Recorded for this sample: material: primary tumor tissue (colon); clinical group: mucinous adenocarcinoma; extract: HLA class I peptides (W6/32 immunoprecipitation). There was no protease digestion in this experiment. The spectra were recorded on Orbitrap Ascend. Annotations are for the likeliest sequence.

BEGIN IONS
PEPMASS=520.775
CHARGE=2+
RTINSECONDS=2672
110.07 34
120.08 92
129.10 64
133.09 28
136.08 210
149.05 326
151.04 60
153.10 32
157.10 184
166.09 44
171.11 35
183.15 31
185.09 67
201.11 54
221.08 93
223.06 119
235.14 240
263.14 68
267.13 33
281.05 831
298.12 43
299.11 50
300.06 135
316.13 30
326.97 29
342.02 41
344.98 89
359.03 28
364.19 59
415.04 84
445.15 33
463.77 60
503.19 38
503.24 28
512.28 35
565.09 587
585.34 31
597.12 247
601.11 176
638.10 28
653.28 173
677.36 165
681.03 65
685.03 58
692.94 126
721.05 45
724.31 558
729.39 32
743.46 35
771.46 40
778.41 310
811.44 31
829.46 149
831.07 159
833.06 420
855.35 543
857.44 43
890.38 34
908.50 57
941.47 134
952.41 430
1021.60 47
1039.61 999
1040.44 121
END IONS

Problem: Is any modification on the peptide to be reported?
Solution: Nope.

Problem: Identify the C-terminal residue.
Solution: Phenylalanine (F)

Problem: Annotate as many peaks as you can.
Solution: y1 (166.09); y2 (267.13); y7 (778.41); y8 (941.47); b2 (263.14); b3 (364.19); b6 (677.36); a2 (235.14); immonium F (120.08); immonium Y (136.08)

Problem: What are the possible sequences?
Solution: VYTKANPTF
Confidence: secure, 99%
Other candidates: n/a
Likely co-fragmented peptide: SPMAERSMM, charge 2, m/z 520.22; its peaks: b2 (185.09); b3 (316.13); y5 (653.28); y6 (724.31); y7 (855.35); b8 (890.38); y8 (952.41)